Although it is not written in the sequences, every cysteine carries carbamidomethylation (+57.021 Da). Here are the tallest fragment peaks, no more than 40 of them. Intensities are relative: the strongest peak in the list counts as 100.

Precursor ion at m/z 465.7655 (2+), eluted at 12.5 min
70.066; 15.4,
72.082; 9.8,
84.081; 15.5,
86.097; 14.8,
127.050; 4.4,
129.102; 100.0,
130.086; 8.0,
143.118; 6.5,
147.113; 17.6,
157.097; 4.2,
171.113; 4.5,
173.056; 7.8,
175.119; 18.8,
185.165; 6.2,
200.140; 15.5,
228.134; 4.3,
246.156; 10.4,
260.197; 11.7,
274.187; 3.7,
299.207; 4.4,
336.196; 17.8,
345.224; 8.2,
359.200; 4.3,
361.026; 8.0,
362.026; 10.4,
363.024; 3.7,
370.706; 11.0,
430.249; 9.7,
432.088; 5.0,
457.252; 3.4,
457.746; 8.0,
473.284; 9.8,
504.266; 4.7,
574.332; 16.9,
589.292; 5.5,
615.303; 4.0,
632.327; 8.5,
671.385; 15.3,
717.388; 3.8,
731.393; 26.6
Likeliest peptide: AKVQDELK
Estimated probability: 99%
Formula: C40H71N11O14 | Theoretical neutral mass: 929.5182 Da | Share of listed intensity explained: 54% | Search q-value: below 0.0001 | Protein: ATP-dependent protease, Hsp 100, part of multi-chaperone system with DnaK, DnaJ, and GrpE (clpB, Q0RB85) | Position in protein: 692-699 | Taxon: Frankia alni | Observed mass: 929.516 Da | Residues whose order the peaks leave open: D5-E6
Labelled peaks:
70.066; 15.4 unknown,
72.082; 9.8 imm(V),
84.081; 15.5 imm(K-NH3),
86.097; 14.8 imm(L/I),
127.050; 4.4 unknown,
129.102; 100.0 y1-H2O,
130.086; 8.0 y1-NH3,
143.118; 6.5 unknown,
147.113; 17.6 y1,
157.097; 4.2 unknown,
171.113; 4.5 unknown,
173.056; 7.8 unknown,
175.119; 18.8 unknown,
185.165; 6.2 unknown,
200.140; 15.5 b2,
228.134; 4.3 unknown,
246.156; 10.4 unknown,
260.197; 11.7 y2,
274.187; 3.7 unknown,
299.207; 4.4 b3,
336.196; 17.8 unknown,
345.224; 8.2 unknown,
359.200; 4.3 unknown,
361.026; 8.0 unknown,
362.026; 10.4 unknown,
363.024; 3.7 unknown,
370.706; 11.0 unknown,
430.249; 9.7 y7++,
432.088; 5.0 unknown,
457.252; 3.4 parent-NH3++,
457.746; 8.0 unknown,
473.284; 9.8 unknown,
504.266; 4.7 y4,
574.332; 16.9 unknown,
589.292; 5.5 unknown,
615.303; 4.0 y5-NH3,
632.327; 8.5 y5,
671.385; 15.3 unknown,
717.388; 3.8 unknown,
731.393; 26.6 y6
Likely co-fragmented peptide: GDSPTQAVR/2 at m/z 465.74, with b2 173.06, y1 175.12, y2 274.19, y3 345.22, y4 473.28, y5 574.33, y6 671.39

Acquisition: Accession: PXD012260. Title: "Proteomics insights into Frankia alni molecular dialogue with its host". The analysed material came from Frankia alni ACN14a. Sample conditions: strain: ACN14a. Digested with trypsin. Acquisition instrument: Q Exactive.